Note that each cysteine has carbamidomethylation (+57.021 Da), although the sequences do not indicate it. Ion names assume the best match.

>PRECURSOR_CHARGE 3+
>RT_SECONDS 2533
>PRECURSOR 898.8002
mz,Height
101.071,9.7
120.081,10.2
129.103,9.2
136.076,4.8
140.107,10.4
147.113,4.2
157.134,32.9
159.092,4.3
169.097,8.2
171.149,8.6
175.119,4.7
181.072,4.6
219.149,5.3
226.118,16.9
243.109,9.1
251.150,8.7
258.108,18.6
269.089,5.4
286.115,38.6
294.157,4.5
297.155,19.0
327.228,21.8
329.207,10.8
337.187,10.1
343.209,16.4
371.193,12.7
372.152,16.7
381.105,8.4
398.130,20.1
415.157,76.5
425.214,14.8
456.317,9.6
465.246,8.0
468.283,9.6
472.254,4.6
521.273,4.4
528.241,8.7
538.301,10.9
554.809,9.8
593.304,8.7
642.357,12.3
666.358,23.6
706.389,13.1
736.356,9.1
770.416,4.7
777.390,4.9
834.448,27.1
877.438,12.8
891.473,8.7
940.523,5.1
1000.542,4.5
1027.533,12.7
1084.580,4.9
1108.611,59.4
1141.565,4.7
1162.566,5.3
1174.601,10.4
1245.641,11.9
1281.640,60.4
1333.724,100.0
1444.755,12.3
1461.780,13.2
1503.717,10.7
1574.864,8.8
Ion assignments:
175.119  y1 +R
343.209  y3 +PA
472.254  y4 +E
642.357  y6 +GL
770.416  y7 +Q
940.523  y9 +AV
1108.611  y11 +PA
554.809  y11²⁺
1333.724  y13 +PQ
1461.780  y14 +Q
1574.864  y15 +L
286.115  b2 +[+43.0058]-NQ
415.157  b3 +E
528.241  b4 +L
1444.755  y14-NH3
269.089  b2-NH3
398.130  b3-NH3
169.097  internal PA
226.118  internal QP
258.108  internal QE
297.155  internal PAQ
337.187  internal PAPA
371.193  internal QEL
425.214  internal PAQQ
465.246  internal PAPAQ
538.301  internal PAQQL
593.304  internal PAPAQQ
666.358  internal PAQQLQ
101.071  Q immonium
Assignment: [+43.0058]-NQELPAPAQQLQPQPAAVQGLEPAR
Confidence in the match: fairly confident
Formula: C116H188N36O38 | Share of listed intensity explained: 58% | Bond coverage: 13 of 24 | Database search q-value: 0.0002 | Taxon: Mus musculus | Order not fixed by the main ion series: N1-Q2, P5-Q10, P13-Q14, P15-A16, A17-V18, G20-L21, P23-A24

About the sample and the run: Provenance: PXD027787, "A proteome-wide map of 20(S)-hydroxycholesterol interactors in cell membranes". Organism: Mus musculus. Recorded for this sample: strain: NIH3T3; material: cell lysate; extract: biotinylated 20(S)-hydroxycholesterol probe pulldown. Cleavage enzyme: trypsin. Fragmentation technique: HCD.